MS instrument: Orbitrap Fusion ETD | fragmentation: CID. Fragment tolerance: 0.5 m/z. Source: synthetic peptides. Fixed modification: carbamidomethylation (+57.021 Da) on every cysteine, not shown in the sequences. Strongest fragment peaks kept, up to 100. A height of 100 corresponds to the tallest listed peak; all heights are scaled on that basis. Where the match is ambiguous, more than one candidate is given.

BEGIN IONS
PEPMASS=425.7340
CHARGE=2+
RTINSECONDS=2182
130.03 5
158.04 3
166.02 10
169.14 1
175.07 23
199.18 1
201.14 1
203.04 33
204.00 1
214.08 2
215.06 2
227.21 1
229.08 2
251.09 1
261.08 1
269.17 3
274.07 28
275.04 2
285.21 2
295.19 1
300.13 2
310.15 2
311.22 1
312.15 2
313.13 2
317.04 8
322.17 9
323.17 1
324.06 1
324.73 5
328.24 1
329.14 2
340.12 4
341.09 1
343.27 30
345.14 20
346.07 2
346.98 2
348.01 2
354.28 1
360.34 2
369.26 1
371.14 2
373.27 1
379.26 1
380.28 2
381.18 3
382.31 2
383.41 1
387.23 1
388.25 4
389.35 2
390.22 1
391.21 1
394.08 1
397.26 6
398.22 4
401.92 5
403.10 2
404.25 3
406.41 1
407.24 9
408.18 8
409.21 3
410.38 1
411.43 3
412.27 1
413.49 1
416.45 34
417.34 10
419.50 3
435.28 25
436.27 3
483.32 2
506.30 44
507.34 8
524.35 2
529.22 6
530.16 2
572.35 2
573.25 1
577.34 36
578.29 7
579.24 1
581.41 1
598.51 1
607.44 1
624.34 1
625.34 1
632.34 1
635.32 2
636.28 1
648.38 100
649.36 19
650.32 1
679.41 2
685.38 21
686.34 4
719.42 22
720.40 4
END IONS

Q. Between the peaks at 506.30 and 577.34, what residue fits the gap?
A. Observed 71.04, residue mass 71.04, matched to alanine (A).

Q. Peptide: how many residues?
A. Number of residues: 8.

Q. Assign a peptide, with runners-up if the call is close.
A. MAAAALRF, firm

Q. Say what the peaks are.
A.
166.02	y1
175.07	a2
203.04	b2
274.07	b3
322.17	y2
324.73	y6++
343.27	b7++
345.14	b4
416.45	p-H2O++
435.28	y3
436.27	y3 isotope
506.30	y4
507.34	y4 isotope
529.22	b6
530.16	b6 isotope
577.34	y5
578.29	y5 isotope
648.38	y6
649.36	y6 isotope
685.38	b7
686.34	b7 isotope
719.42	y7
720.40	y7 isotope

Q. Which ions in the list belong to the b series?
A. b2, b3, b4, b6 and b7.